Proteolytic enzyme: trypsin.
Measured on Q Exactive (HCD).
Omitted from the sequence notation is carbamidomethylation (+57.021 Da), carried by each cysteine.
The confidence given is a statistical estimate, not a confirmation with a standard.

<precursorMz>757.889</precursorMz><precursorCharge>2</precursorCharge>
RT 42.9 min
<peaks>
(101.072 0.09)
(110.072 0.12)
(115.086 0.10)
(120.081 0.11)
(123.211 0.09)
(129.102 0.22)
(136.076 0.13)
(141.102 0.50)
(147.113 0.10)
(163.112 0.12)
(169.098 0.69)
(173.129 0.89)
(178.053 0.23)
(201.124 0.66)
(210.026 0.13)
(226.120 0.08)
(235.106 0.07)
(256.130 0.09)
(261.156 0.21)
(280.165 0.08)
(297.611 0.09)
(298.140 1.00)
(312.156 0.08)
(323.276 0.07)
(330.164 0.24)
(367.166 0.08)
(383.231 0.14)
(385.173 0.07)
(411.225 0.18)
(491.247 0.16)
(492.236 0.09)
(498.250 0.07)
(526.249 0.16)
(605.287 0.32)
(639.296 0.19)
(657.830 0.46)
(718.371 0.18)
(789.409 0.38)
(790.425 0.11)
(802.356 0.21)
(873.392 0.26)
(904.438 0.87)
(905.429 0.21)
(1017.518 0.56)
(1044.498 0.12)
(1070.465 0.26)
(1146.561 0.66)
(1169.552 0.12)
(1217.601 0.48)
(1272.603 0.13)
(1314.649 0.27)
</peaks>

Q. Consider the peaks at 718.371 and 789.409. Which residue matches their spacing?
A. Gap: 71.038 | Match: alanine (A) | Residue mass: 71.037

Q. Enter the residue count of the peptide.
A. It contains 14 residues.

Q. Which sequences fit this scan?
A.
1) LSPAEIDALNTENK, probability 0.99

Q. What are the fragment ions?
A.
y1-H2O	129.10
int. PA-CO	141.10
y1	147.11
int. PA	169.10
a2	173.13
b2	201.12
int. SPA	256.13
y2	261.16
b3-H2O	280.17
int. PAE	298.14
int. SPAE	385.17
int. PAEI	411.23
y4	491.25
b5	498.25
int. PAEID	526.25
y5	605.29
y12 2+	657.83
y6	718.37
y7	789.41
y8	904.44
y9	1017.52
y10	1146.56
y11	1217.60
y12	1314.65

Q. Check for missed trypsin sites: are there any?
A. There are none.

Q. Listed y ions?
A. y1, y2, y4, y5, y6, y7, y8, y9, y10, y11 and y12.

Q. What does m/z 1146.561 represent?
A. Ion y10 is the peak at m/z 1146.561: the last 10 residues (EIDALNTENK), charge 1+.

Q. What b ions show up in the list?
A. b2 and b5.